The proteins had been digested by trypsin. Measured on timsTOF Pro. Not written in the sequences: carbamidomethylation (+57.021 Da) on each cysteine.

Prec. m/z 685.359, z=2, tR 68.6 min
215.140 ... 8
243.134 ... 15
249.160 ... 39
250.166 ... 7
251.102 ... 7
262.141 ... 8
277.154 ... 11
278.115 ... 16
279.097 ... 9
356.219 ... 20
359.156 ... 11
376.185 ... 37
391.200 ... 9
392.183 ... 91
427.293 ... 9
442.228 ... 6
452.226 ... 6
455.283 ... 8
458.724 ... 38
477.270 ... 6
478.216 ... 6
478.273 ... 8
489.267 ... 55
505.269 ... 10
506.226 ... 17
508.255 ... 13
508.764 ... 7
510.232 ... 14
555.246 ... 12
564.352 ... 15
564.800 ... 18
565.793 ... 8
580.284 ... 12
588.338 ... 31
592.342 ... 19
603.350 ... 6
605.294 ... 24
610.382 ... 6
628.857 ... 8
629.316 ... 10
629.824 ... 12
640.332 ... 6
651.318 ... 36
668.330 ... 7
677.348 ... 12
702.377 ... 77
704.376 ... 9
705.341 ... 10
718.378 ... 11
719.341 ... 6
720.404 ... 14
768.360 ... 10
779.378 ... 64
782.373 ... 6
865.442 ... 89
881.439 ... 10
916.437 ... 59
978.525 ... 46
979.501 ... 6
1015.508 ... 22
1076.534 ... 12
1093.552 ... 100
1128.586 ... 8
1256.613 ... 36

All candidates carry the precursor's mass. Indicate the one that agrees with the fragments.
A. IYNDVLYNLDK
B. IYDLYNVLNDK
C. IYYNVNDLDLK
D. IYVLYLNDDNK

Which one? B, IYDLYNVLNDK. In terms of matched b and y ions, the counts are 11 for A, 15 for B, 3 for C and 4 for D.

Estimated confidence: 99%
Peak annotations: [(262.141, "y2 +DK"), (376.185, "y3 +N"), (489.267, "y4 +L"), (588.338, "y5 +V"), (702.377, "y6 +N"), (865.442, "y7 +Y"), (978.525, "y8 +L"), (1093.552, "y9 +D"), (1256.613, "y10 +Y"), (277.154, "b2 +IY"), (392.183, "b3 +D"), (505.269, "b4 +L"), (668.330, "b5 +Y"), (782.373, "b6 +N"), (881.439, "b7 +V"), (359.156, "y3-NH3"), (1076.534, "y9-NH3"), (249.160, "a2"), (477.270, "a4"), (640.332, "a5"), (251.102, "internal YD-CO"), (278.115, "internal YN"), (279.097, "internal YD"), (391.200, "internal LYN"), (442.228, "internal VLND"), (506.226, "internal DLYN"), (555.246, "internal YDLY")]